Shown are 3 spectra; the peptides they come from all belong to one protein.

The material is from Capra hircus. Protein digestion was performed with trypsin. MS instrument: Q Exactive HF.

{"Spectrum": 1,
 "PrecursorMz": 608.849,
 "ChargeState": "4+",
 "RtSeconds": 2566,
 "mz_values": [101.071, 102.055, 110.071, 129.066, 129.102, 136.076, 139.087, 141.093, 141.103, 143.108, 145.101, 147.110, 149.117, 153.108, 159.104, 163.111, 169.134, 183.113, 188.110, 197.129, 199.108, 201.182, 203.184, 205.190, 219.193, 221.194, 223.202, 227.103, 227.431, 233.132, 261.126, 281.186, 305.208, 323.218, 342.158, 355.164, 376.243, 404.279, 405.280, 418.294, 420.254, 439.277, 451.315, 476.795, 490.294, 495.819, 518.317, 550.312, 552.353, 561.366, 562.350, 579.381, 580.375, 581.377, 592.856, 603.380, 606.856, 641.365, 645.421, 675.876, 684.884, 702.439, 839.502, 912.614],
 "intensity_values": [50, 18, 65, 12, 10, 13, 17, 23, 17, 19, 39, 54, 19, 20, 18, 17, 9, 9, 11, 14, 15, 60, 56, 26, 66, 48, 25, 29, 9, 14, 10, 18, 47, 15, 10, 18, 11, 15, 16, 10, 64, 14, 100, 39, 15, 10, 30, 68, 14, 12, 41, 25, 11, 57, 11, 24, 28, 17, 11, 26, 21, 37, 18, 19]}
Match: [iTRAQ8plex]-ANIVHLM[Oxidation]LSSPEQIQK[iTRAQ8plex] [99%]
Fragment assignments: y1 at 451.315, b7++ at 550.312, H immonium at 110.071, b5++ at 420.254, Q immonium at 101.071, y2-NH3 at 562.350, b6++ at 476.795, b4 at 702.439, b8++ at 606.856, y2 at 579.381, b3 at 603.380, b10-H2O++ at 684.884, E immonium at 102.055, b5 at 839.502, b9-H2O++ at 641.365, b2 at 490.294, y2-H2O at 561.366, b1 at 376.243

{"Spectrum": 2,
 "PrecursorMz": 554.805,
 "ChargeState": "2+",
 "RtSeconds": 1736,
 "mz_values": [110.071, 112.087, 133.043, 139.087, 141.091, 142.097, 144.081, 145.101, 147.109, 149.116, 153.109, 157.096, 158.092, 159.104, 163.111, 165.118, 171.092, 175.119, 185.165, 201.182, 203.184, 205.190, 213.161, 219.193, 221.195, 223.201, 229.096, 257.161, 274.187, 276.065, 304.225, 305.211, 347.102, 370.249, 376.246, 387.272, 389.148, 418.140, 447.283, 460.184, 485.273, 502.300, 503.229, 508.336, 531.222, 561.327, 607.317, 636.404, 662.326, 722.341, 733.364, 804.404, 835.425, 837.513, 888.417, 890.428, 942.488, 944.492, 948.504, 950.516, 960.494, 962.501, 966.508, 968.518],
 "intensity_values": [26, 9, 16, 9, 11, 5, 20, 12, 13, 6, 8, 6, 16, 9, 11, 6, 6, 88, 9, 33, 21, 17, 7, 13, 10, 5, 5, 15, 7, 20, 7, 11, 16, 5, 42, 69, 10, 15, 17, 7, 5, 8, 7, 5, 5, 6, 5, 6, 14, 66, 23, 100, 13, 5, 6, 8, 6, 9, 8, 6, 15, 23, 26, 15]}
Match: [iTRAQ8plex]-AAC[Carbamidomethyl]DLVR [99%]
Fragment assignments: y1 at 175.119, y3 at 387.272, b4 at 722.341, b1 at 376.246, y6 at 733.364, b2 at 447.283, C(cam) immonium at 133.043, y1-NH3 at 158.092, internal-AC[Carbamidomethyl]D at 347.102, y2-NH3 at 257.161, y5 at 662.326, b5 at 835.425, whole tag at 305.211, internal-C[Carbamidomethyl]DL at 389.148, R-NH3 immonium at 112.087, y4 at 502.300, y2 at 274.187, internal-AC[Carbamidomethyl]DL at 460.184, b3 at 607.317, y3-NH3 at 370.249, y4-NH3 at 485.273

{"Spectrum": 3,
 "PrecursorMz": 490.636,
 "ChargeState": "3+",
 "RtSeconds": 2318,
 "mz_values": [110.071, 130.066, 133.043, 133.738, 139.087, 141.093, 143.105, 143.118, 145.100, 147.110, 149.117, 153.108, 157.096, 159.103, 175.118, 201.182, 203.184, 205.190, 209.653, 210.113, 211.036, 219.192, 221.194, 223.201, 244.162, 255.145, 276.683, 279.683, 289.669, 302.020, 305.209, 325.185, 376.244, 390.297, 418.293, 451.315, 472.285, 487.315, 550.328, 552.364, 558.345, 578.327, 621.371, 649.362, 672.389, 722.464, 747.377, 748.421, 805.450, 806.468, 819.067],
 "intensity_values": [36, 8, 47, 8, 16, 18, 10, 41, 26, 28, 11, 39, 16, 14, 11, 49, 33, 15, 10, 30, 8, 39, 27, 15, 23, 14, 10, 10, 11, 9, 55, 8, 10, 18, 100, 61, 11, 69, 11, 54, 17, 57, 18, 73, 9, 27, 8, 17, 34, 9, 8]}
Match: [iTRAQ8plex]-IC[Carbamidomethyl]AVGITK[iTRAQ8plex] [99%]
Fragment assignments: b1 at 418.293, b3 at 649.362, y1 at 451.315, b2 at 578.327, whole tag at 305.209, y2 at 552.364, C(cam) immonium at 133.043, b5 at 805.450, y4 at 722.464, a1 at 390.297, a3 at 621.371, b4 at 748.421, a2 at 550.328, y2++ at 276.683

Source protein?
Exportin-2 (CSE1L, A0A8C2SFR4).

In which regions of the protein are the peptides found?
ANIVHLMLSSPEQIQK (143-158), AACDLVR (434-440), ICAVGITK (890-897).

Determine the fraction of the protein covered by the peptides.
covered=31; length=1020 residues; coverage=3%